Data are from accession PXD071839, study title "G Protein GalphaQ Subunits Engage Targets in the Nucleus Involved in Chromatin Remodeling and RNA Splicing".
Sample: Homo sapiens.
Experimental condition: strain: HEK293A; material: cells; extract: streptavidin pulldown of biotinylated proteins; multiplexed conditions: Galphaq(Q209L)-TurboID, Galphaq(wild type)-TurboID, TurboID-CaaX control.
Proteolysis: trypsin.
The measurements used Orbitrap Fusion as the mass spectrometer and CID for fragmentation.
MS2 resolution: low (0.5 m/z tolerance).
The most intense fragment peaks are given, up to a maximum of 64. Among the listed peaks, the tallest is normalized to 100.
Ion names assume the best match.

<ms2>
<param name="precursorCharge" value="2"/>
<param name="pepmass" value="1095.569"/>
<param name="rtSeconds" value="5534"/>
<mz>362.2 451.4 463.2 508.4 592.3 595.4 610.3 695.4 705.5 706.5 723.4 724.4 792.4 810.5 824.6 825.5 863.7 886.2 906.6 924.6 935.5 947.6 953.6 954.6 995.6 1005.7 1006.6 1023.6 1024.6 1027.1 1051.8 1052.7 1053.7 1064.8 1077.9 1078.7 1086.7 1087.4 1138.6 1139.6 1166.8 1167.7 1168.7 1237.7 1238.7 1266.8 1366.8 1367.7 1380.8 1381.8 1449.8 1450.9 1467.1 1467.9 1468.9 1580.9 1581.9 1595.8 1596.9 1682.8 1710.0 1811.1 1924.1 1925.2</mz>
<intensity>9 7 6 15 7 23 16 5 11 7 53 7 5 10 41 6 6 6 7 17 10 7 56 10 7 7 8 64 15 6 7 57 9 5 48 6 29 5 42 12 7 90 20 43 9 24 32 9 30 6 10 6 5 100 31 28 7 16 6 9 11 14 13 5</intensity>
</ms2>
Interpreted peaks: 451.4 = y1 | 508.4 = y2 | 595.4 = y3 | 824.6 = y5 | 953.6 = y6 | 1052.7 = y7 | 1167.7 = y8 | 1266.8 = y9 | 1380.8 = y10 | 1467.9 = y11 | 1580.9 = y12 | 1710.0 = y13 | 1811.1 = y14 | 1924.1 = y15 | 1027.1 = y16++ | 610.3 = b5 | 810.5 = b7 | 924.6 = b8 | 1023.6 = b9 | 1138.6 = b10 | 1237.7 = b11 | 1366.8 = b12 | 1595.8 = b14 | 1682.8 = b15 | 935.5 = y6-H2O | 362.2 = b3-H2O | 592.3 = b5-H2O | 705.5 = b6-H2O | 792.4 = b7-H2O | 906.6 = b8-H2O | 1005.7 = b9-H2O | 1006.6 = b9-NH3 | 695.4 = a6 | 995.6 = a9 | 723.4 = b6 or y4 | 1449.8 = b13-H2O or y11-H2O | 1086.7 = precursor-H2O++ | 825.5 = y5 iso1 | 954.6 = y6 iso1 | 1024.6 = b9 iso1 | 1053.7 = y7 iso1 | 1139.6 = b10 iso1 | 1168.7 = y8 iso1 | 1238.7 = b11 iso1 | 1367.7 = b12 iso1 | 1381.8 = y10 iso1 | 1468.9 = y11 iso1 | 1581.9 = y12 iso1 | 1596.9 = b14 iso1 | 1925.2 = y15 iso1
Candidates:
1. HELTEISNVDVETQSGK(tmtpro), probability 0.99
Calculated monoisotopic mass: 2189.1136 Da
Cleavages seen: 15 of 16
Source protein: Neuroblast differentiation-associated protein AHNAK (AHNAK, Q09666)
Protein's organism: Homo sapiens
Precursor neutral mass: 2189.123 Da